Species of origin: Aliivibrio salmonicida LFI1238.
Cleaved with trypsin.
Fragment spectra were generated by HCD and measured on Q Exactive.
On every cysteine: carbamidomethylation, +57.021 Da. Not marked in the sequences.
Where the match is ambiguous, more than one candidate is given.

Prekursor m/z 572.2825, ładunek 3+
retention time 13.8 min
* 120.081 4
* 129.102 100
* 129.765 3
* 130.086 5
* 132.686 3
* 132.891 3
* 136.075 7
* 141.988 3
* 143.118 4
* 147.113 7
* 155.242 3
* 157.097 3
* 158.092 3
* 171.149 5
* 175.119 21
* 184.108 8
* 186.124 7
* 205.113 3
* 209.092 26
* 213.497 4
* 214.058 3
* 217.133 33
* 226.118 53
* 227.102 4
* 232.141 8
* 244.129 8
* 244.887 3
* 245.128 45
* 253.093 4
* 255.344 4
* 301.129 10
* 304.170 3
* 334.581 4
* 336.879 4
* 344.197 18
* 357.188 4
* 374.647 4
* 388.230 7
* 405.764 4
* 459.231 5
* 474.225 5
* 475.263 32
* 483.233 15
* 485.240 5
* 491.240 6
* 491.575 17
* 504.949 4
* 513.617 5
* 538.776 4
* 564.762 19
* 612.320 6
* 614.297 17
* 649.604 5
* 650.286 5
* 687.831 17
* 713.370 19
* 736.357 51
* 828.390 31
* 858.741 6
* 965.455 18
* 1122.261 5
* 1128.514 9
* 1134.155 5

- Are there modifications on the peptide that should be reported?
  No reportable modification.

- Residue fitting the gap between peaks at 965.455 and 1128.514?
  The spacing of 163.059 matches tyrosine (Y), whose residue mass is 163.063.

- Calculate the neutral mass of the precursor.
  Take the m/z, subtract 1.00728, multiply what remains by 3, and you get 1713.826 Da.

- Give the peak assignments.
  y1 (175.119), y2 (232.141), y4 (388.230), y5 (475.263), y6 (612.320), y7 (713.370), y7 2+ (357.188), y8 (828.390), y9 (965.455), y9 2+ (483.233), y10 (1128.514), y10 2+ (564.762), y11 2+ (614.297), y12 2+ (687.831), y13 2+ (736.357), y13 3+ (491.240), b2 (244.129), y1-NH3 (158.092), y9-H2O 2+ (474.225), b2-H2O (226.118), b2-NH3 (227.102), internal-GV-CO (129.102), internal-GV (157.097), internal-PF-CO (217.133), internal-PF (245.128), internal-HD (253.093), internal-YH (301.129), internal-PFV (344.197), immonium F (120.081), immonium Y (136.075)

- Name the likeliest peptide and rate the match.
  {"DKPFVYHDTHSGVGR": 0.99}